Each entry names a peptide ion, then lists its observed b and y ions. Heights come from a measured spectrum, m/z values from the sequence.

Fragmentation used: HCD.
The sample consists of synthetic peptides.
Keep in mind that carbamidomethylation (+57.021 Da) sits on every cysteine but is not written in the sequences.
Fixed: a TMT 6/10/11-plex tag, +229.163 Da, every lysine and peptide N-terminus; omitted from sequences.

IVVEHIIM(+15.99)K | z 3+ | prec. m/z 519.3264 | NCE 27
318.701 Th / 7 [y3++]
343.254 Th / 3 [b1]
375.243 Th / 6 [y4++]
376.276 Th / 11 [y1]
404.250 Th / 100 [b5++]
442.323 Th / 3 [b2]
443.773 Th / 6 [y5++]
460.792 Th / 45 [b6++]
517.334 Th / 15 [b7++]
523.311 Th / 32 [y2]
541.391 Th / 5 [b3]
590.852 Th / 4 [b8++]
636.395 Th / 41 [y3]
670.434 Th / 28 [b4]
749.479 Th / 7 [y4]
807.493 Th / 15 [b5]
920.577 Th / 1 [b6]

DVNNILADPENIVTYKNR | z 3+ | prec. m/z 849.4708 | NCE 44
175.119 Th / 13 [y1]
289.162 Th / 4 [y2]
345.197 Th / 58 [b1]
405.245 Th / 1 [y4++]
444.266 Th / 24 [b2]
455.769 Th / 1 [y5++]
505.303 Th / 1 [y6++]
558.308 Th / 47 [b3]
646.420 Th / 2 [y3]
672.351 Th / 100 [b4]
731.914 Th / 5 [y10++]
785.435 Th / 31 [b5]
809.483 Th / 7 [y4]
881.488 Th / 2 [y13++]
898.520 Th / 10 [b6]
910.531 Th / 11 [y5]
969.557 Th / 4 [b7]
1009.599 Th / 11 [y6]
1084.584 Th / 12 [b8]
1122.683 Th / 3 [y7]
1236.726 Th / 6 [y8]
1365.769 Th / 3 [y9]
1462.822 Th / 11 [y10]

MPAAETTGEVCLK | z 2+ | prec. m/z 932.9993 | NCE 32
361.211 Th / 100 [b1]
376.276 Th / 24 [y1]
458.263 Th / 4 [b2]
489.360 Th / 12 [y2]
529.301 Th / 12 [b3]
600.338 Th / 12 [b4]
649.390 Th / 24 [y3]
729.380 Th / 16 [b5]
748.459 Th / 16 [y4]
752.898 Th / 16 [y12++]
830.428 Th / 8 [b6]
877.501 Th / 4 [y5]
931.476 Th / 4 [b7]
934.523 Th / 16 [y6]
1035.571 Th / 12 [y7]
1117.540 Th / 12 [b9]
1136.618 Th / 16 [y8]
1216.608 Th / 8 [b10]
1265.661 Th / 8 [y9]
1336.698 Th / 8 [y10]
1376.639 Th / 4 [b11]
1504.788 Th / 52 [y12]

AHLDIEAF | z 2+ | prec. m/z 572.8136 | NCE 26
166.086 Th / 11 [y1]
237.123 Th / 11 [y2]
333.692 Th / 49 [b4++]
366.166 Th / 2 [y3]
390.234 Th / 29 [b5++]
438.266 Th / 7 [b2]
454.756 Th / 100 [b6++]
490.274 Th / 58 [b7++]
551.350 Th / 7 [b3]
666.377 Th / 29 [b4]
779.461 Th / 16 [b5]
908.504 Th / 21 [b6]
979.541 Th / 6 [b7]

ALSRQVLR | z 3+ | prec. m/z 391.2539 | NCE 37
175.119 Th / 100 [y1]
288.203 Th / 13 [y2]
301.207 Th / 34 [b1]
329.216 Th / 18 [b4++]
379.735 Th / 4 [y6++]
387.271 Th / 12 [y3]
393.245 Th / 24 [b5++]
414.291 Th / 28 [b2]
436.277 Th / 12 [y7++]
442.779 Th / 14 [b6++]
499.321 Th / 10 [b7++]
501.323 Th / 10 [b3]
515.330 Th / 19 [y4]

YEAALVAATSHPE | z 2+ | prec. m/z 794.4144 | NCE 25
245.113 Th / 31 [y2]
382.172 Th / 13 [y3]
393.234 Th / 4 [b1]
469.204 Th / 4 [y4]
522.276 Th / 5 [b2]
570.252 Th / 4 [y5]
593.313 Th / 2 [b3]
664.350 Th / 3 [b4]
672.361 Th / 100 [b11++]
712.326 Th / 5 [y7]
720.888 Th / 4 [b12++]
777.434 Th / 7 [b5]
811.394 Th / 2 [y8]
876.503 Th / 10 [b6]
924.479 Th / 1 [y9]
947.540 Th / 6 [b7]
1018.577 Th / 6 [b8]
1066.553 Th / 3 [y11]
1119.625 Th / 5 [b9]
1195.595 Th / 1 [y12]
1206.657 Th / 6 [b10]
1343.716 Th / 3 [b11]

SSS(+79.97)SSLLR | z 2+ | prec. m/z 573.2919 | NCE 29
175.119 Th / 100 [y1]
288.203 Th / 24 [y2]
317.202 Th / 9 [b1]
401.287 Th / 19 [y3]
404.234 Th / 6 [b2]
488.319 Th / 23 [y4]
575.351 Th / 67 [y5]
745.297 Th / 9 [b5]
971.465 Th / 19 [b7]

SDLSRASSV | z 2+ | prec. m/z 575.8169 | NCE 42
118.086 Th / 11 [y1]
205.118 Th / 33 [y2]
292.150 Th / 4 [y3]
317.202 Th / 13 [b1]
363.187 Th / 2 [y4]
394.727 Th / 36 [b5++]
430.245 Th / 7 [b6++]
432.229 Th / 100 [b2]
473.761 Th / 11 [b7++]
517.277 Th / 26 [b8++]
519.289 Th / 5 [y5]
545.313 Th / 56 [b3]
606.321 Th / 7 [y6]
632.345 Th / 27 [b4]
719.405 Th / 51 [y7]
834.432 Th / 8 [y8]

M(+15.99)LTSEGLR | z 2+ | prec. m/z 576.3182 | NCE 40
175.119 Th / 100 [y1]
288.203 Th / 5 [y2]
345.224 Th / 62 [y3]
377.206 Th / 8 [b1]
474.267 Th / 11 [y4]
490.290 Th / 4 [b2]
561.299 Th / 52 [y5]
591.337 Th / 5 [b3]
662.347 Th / 23 [y6]
678.369 Th / 3 [b4]
775.431 Th / 35 [y7]
807.412 Th / 5 [b5]
864.433 Th / 10 [b6]
977.518 Th / 1 [b7]

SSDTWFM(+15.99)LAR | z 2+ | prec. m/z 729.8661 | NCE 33
175.119 Th / 60 [y1]
246.156 Th / 8 [y2]
317.202 Th / 20 [b1]
359.240 Th / 8 [y3]
404.234 Th / 8 [b2]
519.261 Th / 100 [b3]
620.309 Th / 24 [b4]
806.388 Th / 40 [b5]
940.471 Th / 16 [y7]
953.457 Th / 24 [b6]
1100.492 Th / 8 [b7]